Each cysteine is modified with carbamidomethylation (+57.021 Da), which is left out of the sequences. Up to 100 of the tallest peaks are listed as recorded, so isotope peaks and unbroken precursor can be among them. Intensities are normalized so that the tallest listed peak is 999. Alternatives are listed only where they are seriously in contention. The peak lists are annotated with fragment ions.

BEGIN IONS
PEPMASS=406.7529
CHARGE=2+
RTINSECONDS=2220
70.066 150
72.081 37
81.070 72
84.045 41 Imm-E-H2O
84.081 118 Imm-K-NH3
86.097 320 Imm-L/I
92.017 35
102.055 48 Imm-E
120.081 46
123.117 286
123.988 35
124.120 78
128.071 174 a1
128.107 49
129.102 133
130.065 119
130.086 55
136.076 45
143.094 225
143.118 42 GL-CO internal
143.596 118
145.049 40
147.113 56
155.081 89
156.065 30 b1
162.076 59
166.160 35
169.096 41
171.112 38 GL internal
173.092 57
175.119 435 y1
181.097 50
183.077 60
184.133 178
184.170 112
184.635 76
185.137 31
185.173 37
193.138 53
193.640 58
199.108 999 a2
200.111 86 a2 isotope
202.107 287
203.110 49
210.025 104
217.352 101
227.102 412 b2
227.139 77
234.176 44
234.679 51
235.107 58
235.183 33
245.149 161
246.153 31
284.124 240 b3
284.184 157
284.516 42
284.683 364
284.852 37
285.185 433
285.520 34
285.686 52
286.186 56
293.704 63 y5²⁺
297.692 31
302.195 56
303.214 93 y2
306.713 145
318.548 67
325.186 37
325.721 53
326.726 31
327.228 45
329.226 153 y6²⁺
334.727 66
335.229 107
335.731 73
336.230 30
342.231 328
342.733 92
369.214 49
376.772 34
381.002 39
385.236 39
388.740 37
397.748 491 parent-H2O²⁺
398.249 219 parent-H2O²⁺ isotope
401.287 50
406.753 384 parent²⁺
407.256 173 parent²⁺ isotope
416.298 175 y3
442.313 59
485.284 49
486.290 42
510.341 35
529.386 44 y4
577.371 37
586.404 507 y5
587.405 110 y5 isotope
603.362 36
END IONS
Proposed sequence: [Delta:H(2)C(2)]-EAGLLKR
Chance of being right: 0.75
Measured neutral mass: 811.491 Da

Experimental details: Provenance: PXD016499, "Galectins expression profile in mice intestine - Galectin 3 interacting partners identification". organism=Mus musculus. The sample: strain: C57BL/6; material: jejunum enterocytes. Digestion enzyme: trypsin. Fragmented by HCD.